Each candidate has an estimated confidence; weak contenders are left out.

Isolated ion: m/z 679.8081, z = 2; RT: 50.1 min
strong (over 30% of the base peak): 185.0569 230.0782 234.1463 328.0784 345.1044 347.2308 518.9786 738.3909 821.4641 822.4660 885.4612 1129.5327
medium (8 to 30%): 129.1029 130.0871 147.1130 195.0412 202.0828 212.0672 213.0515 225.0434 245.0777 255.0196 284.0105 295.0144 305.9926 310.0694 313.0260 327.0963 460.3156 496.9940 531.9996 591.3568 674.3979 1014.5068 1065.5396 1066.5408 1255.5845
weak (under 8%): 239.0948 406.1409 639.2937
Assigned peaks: 129.1029 y1-H2O; 130.0871 y1-NH3; 147.1130 y1; 202.0828 a2; 212.0672 b2-H2O; 213.0515 b2-NH3; 230.0782 b2; 234.1463 y2; 245.0777 int(DE); 327.0963 b3-H2O; 328.0784 b3-NH3; 345.1044 b3; 347.2308 y3; 460.3156 y4; 591.3568 y5; 674.3979 y6-CH4SO; 738.3909 y6; 821.4641 y7-CH4SO; 822.4660 y7-CH4SO M+1; 885.4612 y7; 1014.5068 y8; 1065.5396 y9-CH4SO; 1066.5408 y9-CH4SO M+1; 1129.5327 y9
Matches: {"DNDEFM[Oxidation]MLLSK": "95%"}
Elemental formula: C57H91N13O21S2
Theoretical neutral mass: 1357.5894 Da
Precursor mass error: +9.0 ppm
Measured neutral mass: 1357.602 Da
Order not fixed by the main ion series: D1-N2

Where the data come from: The sample comes from Homo sapiens. Protease for the digest: trypsin. Fragmentation: HCD.